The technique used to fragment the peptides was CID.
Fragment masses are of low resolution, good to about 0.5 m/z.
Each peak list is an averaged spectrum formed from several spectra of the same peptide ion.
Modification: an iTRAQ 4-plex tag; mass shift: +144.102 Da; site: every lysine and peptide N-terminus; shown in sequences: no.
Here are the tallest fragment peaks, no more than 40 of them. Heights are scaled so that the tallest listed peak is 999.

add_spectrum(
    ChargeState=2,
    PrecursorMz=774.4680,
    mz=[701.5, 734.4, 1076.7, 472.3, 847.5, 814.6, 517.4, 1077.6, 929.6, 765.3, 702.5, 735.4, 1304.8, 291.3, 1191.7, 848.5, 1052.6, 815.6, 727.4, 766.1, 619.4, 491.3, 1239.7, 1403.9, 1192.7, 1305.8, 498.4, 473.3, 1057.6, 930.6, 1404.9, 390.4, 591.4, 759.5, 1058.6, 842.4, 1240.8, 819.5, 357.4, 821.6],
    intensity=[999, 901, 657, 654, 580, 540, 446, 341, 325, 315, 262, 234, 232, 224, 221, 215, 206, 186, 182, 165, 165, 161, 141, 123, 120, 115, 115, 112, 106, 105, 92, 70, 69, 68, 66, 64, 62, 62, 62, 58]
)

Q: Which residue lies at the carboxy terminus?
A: It is lysine (K).

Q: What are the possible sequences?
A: VIDFDLPITVK (secure)

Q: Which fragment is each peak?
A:
291.3  y(1)
390.4  y(2)
491.3  y(3)
701.5  y(5)
814.6  y(6)
929.6  y(7)
1076.7  y(8)
1191.7  y(9)
1304.8  y(10)
357.4  b(2)
472.3  b(3)
619.4  b(4)
734.4  b(5)
847.5  b(6)
1057.6  b(8)
1239.7  b(10)-H2O
591.4  a(4)
819.5  a(6)
765.3  precursor-H2O^2
702.5  y(5) iso1
735.4  b(5) iso1
815.6  y(6) iso1
848.5  b(6) iso1
930.6  y(7) iso1
1077.6  y(8) iso1
1192.7  y(9) iso1
1240.8  b(10)-H2O iso1
1305.8  y(10) iso1

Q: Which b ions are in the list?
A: b2, b3, b4, b5, b6 and b8.

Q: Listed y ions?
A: y1, y2, y3, y5, y6, y7, y8, y9 and y10.